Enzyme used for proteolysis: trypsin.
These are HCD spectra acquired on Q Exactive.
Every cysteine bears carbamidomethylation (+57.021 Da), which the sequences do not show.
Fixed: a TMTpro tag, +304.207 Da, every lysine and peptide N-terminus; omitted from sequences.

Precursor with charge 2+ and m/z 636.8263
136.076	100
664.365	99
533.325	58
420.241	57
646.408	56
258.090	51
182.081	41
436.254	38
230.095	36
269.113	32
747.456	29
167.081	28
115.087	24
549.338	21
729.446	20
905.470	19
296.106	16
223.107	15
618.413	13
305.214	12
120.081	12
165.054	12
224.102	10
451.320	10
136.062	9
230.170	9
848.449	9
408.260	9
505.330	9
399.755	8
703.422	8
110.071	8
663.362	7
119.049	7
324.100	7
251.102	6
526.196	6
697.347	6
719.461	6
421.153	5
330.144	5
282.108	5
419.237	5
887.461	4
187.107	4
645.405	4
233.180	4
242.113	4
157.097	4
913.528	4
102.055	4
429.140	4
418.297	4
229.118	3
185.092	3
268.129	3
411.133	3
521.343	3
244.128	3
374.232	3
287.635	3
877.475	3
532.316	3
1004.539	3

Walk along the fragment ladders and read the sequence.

From precursor m/z 636.8263 and charge 2+, the neutral mass comes to 1271.638 Da.

Start at 19.018 (water plus a proton) and follow the y series from the C-terminus:
y2 269.113: +250.095 = a gap that could be S + Y
y3 429.140: +160.027 = C(+57.02)
y4 526.196: +97.056 = P
Gap from the last y ion to MH+: 746.45 = a gap that this step does not resolve

Stepping through the b ions from the N-terminus, beginning from a proton (1.007):
b1 420.241: +419.234 = D with the terminal +304.21
b2 533.325: +113.084 = L/I
b3 646.408: +113.083 = L/I
b4 747.456: +101.048 = T
b6 1004.539: +257.083 = a gap that could be C(+57.02) + P, or E + Q
Subtract the last b ion from the whole peptide (MH+, less water): 250.10 = a gap that could be S + Y

These steps get as far as DLLTPC{250.095}, leaving the gaps open. Mass does not tell L from I, so L stands for either.

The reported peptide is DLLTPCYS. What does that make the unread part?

- YS: calculated 250.095, observed 250.095
The peptide's calculated mass is 1271.639 Da.

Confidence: confident, 99%
Peak labels:
269.113 y2 +YS
429.140 y3 +C
526.196 y4 +P
420.241 b1 +D
533.325 b2 +L
646.408 b3 +L
747.456 b4 +T
1004.539 b6 +PC
251.102 y2-H2O
411.133 y3-H2O
729.446 b4-H2O
505.330 a2
618.413 a3
719.461 a4
421.153 internal-PCY
136.076 Y immonium
305.214 cleaved tag